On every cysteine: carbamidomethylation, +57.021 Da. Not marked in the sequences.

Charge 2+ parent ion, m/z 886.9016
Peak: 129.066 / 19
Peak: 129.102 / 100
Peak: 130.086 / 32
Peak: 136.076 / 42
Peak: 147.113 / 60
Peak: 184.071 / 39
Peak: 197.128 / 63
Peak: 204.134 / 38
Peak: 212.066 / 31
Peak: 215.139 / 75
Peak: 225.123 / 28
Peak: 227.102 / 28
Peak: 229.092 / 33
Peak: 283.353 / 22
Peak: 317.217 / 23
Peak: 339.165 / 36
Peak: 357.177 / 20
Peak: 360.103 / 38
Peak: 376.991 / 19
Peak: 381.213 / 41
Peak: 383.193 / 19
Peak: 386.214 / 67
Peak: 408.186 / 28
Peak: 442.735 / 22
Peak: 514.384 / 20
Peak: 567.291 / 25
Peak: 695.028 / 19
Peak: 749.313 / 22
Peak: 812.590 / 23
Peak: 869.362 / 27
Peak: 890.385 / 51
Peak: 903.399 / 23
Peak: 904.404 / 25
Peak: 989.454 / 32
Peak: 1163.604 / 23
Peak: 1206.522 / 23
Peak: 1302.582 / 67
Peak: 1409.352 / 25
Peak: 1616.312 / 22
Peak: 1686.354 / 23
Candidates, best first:
1) EINNPESVCYWAYK, near certain
Chemical formula: C80H113N19O25S
Share of listed intensity explained: 44%
Stretches of unproven order: E1-N3, P5-S7, C9-Y10, A12-Y13
Interpreted peaks:
mz,ion
129.10,y1-H2O+
130.09,y1-NH3+
136.08,imm Y
147.11,y1+
215.14,a2+
225.12,b2-H2O+
339.17,b3-H2O+
357.18,b3+
381.21,y3+
567.29,y4+
890.39,y6+
989.45,y7+
1302.58,y10+

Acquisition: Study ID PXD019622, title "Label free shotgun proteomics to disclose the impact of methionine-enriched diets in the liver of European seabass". Sampled organism(s): Dicentrarchus labrax. Recorded for this sample: material: liver; time: 85 days of feeding. The proteins were cleaved with trypsin. Analysis was carried out on Q Exactive.